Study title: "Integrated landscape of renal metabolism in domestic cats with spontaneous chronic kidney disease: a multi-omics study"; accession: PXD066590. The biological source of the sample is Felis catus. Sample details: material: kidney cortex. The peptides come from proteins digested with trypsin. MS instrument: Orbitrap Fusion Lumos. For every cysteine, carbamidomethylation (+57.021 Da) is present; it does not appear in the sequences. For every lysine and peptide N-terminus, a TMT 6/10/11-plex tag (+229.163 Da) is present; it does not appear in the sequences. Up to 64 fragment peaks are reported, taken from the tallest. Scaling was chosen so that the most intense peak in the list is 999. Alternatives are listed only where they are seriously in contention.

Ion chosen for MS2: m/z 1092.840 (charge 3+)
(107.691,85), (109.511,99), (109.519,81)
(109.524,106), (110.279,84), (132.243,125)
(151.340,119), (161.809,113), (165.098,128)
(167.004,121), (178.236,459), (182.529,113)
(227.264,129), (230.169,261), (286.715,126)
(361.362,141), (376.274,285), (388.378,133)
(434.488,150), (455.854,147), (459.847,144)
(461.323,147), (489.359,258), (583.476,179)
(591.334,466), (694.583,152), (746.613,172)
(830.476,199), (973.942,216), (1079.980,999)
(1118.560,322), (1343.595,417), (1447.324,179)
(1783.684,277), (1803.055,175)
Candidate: VFDPDSLDPDRCESCYGAETEDIK
Certainty: about even
Observed mass: 3275.498 Da
Marked peaks:
m/z 230.169: tag ion
m/z 376.274: y1
m/z 489.359: y2
m/z 591.334: b3
m/z 973.942: y14(2+)
m/z 1079.980: y16(2+)
m/z 1118.560: b8
m/z 1343.595: y21(2+)